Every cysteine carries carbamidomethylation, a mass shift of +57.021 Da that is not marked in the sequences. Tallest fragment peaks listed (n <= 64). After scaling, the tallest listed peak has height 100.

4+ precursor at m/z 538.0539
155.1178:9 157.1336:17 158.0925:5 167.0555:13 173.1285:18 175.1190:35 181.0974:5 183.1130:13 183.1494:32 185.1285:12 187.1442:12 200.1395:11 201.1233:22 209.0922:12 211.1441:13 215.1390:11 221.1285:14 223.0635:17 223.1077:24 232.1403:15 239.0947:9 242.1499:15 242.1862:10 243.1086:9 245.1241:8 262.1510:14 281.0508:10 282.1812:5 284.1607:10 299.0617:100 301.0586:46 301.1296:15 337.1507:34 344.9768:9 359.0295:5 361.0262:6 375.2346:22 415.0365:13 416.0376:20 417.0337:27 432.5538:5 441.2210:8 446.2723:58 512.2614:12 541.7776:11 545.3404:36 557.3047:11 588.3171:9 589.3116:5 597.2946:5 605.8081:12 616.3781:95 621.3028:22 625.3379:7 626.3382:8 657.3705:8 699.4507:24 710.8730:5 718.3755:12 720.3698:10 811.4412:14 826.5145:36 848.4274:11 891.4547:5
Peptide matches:
1. ISTLKHEEEKQPIAVAISR | 0.99
Modified residues: none; Calculated monoisotopic mass: 2148.1903 Da; Protein: 3'(2'),5'-bisphosphate nucleotidase CysQ (cysQ, B6ENV9); Protein positions: 151-169; Organism: Aliivibrio salmonicida; Measured neutral mass: 2148.186 Da
Labelled peaks:
y(6) 616.3781
y(4) 446.2723
y(8) 826.5145
y(5) 545.3404
y(1) 175.1190
b(2) 201.1233
y(3) 375.2346
a(2) 173.1285
int(AVA) 242.1499
y(2) 262.1510
b(2)-H2O 183.1130
b(3)-H2O 284.1607
y(2)-NH3 245.1241
b(10)-H2O++ 589.3116
y(1)-NH3 158.0925
int(PIA) 282.1812
b(12)++ 710.8730

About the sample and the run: The sample analysed here came from Aliivibrio salmonicida LFI1238. Proteolysis was carried out with trypsin. Acquired on Q Exactive with HCD.